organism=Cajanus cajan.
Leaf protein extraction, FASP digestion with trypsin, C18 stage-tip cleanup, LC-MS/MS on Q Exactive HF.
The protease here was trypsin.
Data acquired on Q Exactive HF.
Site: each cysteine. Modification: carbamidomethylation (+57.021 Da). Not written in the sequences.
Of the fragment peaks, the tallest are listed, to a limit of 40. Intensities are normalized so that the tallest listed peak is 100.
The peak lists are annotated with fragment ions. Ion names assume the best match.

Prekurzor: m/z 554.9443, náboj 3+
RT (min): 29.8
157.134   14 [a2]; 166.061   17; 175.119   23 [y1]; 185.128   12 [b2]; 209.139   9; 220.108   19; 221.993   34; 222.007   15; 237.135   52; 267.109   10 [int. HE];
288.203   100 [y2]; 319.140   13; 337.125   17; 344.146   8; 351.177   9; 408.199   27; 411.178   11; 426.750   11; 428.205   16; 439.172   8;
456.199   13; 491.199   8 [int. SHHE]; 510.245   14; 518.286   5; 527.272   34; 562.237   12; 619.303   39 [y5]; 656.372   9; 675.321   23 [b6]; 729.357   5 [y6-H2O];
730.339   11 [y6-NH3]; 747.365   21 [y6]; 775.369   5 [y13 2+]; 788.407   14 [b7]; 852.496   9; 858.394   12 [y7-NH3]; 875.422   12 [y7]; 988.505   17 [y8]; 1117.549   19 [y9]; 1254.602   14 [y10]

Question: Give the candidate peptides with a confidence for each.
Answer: IASHHELQQSEDLR
Confidence: 99%

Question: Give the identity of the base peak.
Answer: The ion y2 gives the peak at m/z 288.203; it corresponds to the last 2 residues (LR), charge 1+.

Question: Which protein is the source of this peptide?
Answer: Sorting nexin-2 (KK1_006554, A0A151U3N0), residues 72 to 85.

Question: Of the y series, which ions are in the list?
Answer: y1, y2, y5, y6, y7, y8, y9, y10 and y13.